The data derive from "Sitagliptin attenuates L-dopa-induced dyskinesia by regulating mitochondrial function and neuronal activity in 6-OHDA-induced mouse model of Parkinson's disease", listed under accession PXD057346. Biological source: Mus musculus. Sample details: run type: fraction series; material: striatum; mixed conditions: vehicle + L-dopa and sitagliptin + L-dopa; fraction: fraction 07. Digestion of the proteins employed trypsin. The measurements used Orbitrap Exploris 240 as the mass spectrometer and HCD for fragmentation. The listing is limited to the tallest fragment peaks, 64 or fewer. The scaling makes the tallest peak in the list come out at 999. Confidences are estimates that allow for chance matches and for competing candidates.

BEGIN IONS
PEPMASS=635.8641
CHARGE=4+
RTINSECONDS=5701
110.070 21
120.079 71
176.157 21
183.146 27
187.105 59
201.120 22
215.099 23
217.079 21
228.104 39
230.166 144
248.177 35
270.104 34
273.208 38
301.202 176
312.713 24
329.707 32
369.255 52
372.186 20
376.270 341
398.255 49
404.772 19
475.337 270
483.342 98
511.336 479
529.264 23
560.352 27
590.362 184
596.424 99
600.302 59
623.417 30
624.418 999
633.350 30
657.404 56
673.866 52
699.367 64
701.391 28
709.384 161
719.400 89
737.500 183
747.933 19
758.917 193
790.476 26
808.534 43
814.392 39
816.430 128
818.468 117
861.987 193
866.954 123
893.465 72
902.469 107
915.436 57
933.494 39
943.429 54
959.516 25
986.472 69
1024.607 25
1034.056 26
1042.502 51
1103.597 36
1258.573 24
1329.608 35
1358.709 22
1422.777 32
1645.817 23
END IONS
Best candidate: (tmt)-APILIATDVASRGLDVEDVK(tmt) [99%]
PTMs: a TMT 6/10/11-plex tag on the N-terminus and a TMT 6/10/11-plex tag on K20
Molecular formula: C107[13C]8H196N26[15N]2O35
Theoretical neutral mass: 2539.4627 Da
Precursor mass error: -13.9 ppm
Matched intensity: 79%
Backbone bonds with an ion: 18 of 19
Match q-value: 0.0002
Measured neutral mass: 2539.427 Da
Peak identities: 624.418 is b4, 511.336 is b3, 376.270 is y1, 475.337 is y2, 758.917 is y12²⁺, 861.987 is b15²⁺, 590.362 is y3, 737.500 is b5, 301.202 is b1, 709.384 is y11²⁺, 230.166 is tag ion, 816.430 is y13²⁺, 866.954 is y14²⁺, 818.468 is y5, 902.469 is y15²⁺, 596.424 is a4, 483.342 is a3, 719.400 is y4, 893.465 is y15-H2O²⁺, 187.105 is internal DV-CO, 673.866 is y10²⁺, 398.255 is b2, 808.534 is b6, 933.494 is y6, 273.208 is a1, 1103.597 is y8, 701.391 is y4-H2O, 1024.607 is b8, 215.099 is internal DV, 217.079 is internal TD, 747.933 is b13²⁺